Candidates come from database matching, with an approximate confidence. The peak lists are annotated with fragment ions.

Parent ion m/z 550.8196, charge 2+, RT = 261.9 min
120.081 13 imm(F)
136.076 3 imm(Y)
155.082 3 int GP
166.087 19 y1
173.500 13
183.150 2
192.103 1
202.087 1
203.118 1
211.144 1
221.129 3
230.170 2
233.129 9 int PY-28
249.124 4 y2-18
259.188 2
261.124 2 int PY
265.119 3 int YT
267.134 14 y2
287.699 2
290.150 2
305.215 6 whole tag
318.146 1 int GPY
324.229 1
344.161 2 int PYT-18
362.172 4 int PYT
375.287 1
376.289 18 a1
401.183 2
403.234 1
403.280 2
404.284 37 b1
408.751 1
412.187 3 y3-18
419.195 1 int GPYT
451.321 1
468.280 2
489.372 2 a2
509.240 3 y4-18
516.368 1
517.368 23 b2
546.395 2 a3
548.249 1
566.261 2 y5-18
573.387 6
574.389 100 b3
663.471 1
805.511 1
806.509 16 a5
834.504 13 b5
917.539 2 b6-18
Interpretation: [TMTpro]-VLGPYTF, probability 0.95
Molecular formula: C48[13C]7H82N8[15N]2O13
Explained intensity: 85%
Cleavages seen: 5 of 6
Specificity: one end was not made by the enzyme
Order taken from the database: P4-Y5

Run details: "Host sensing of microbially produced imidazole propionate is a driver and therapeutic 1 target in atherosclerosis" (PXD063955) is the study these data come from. Source organism: Mus musculus. Digestion was done with trypsin. Acquired on Orbitrap Fusion with HCD.